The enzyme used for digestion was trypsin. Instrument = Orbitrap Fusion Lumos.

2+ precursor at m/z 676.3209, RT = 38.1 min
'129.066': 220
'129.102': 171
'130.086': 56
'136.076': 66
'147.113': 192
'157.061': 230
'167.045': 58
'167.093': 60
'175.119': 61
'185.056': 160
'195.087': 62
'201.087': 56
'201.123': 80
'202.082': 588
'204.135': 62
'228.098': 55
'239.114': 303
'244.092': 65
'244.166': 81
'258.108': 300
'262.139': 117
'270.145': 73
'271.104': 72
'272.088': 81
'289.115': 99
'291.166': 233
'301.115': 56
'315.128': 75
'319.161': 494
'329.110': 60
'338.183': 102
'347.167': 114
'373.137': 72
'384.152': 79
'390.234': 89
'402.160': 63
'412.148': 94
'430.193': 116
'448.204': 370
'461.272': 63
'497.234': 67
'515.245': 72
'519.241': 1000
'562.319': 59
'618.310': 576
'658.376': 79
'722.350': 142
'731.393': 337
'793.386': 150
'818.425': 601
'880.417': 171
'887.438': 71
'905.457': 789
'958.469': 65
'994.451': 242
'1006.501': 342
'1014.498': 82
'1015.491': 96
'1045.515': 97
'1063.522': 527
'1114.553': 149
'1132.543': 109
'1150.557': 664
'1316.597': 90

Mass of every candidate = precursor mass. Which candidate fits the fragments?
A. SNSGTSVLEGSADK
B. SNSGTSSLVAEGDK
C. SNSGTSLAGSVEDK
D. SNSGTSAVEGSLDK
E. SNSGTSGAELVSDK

B.

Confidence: secure
Peak assignments:
  129.102 y1-H2O+
  130.086 y1-NH3+
  147.113 y1+
  185.056 b2-NH3+
  201.087 AE internal
  201.123 SL internal
  202.082 b2+
  258.108 AEG internal
  262.139 y2+
  271.104 b3-H2O+
  272.088 b3-NH3+
  289.115 b3+
  319.161 y3+
  329.110 b4-NH3+
  373.137 AEGD internal
  430.193 y4-H2O+
  448.204 y4+
  519.241 y5+
  618.310 y6+
  731.393 y7+
  818.425 y8+
  887.438 y9-H2O+
  905.457 y9+
  1006.501 y10+
  1045.515 y11-H2O+
  1063.522 y11+
  1132.543 y12-H2O+
  1150.557 y12+